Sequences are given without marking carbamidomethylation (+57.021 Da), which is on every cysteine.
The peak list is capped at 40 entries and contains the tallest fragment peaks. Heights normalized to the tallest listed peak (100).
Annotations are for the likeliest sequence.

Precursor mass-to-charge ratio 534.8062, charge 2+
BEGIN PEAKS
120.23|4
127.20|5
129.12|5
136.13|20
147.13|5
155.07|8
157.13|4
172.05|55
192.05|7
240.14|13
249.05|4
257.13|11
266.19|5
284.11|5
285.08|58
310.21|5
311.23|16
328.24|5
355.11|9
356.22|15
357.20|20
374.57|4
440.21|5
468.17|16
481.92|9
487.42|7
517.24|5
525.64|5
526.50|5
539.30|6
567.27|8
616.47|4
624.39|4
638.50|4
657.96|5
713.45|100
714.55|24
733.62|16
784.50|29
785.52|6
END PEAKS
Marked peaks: {"147.13": "y1", "487.42": "y5", "616.47": "y6", "713.45": "y7", "357.20": "y7++", "784.50": "y8", "172.05": "b2", "285.08": "b3", "356.22": "b4", "129.12": "y1-H2O", "155.07": "b2-NH3", "257.13": "a3", "328.24": "a4", "714.55": "y7 iso1", "785.52": "y8 iso1"}
Peptide matches:
  GNLAPEGAIVK (confidence 0.99)
Mass error: +0.3 ppm; Backbone bonds with an ion: 6 of 10; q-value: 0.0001; Species: Methylorubrum extorquens; Precursor neutral mass: 1067.598 Da

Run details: Organism of origin: Methylorubrum extorquens PA1. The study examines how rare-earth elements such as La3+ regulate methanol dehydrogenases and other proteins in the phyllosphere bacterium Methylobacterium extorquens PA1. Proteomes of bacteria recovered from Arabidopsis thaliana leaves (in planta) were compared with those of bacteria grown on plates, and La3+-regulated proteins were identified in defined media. Protease used: trypsin. Fragmentation was carried out by HCD, with Orbitrap Fusion as the instrument. The fragment scans are low resolution (about ±0.5 m/z).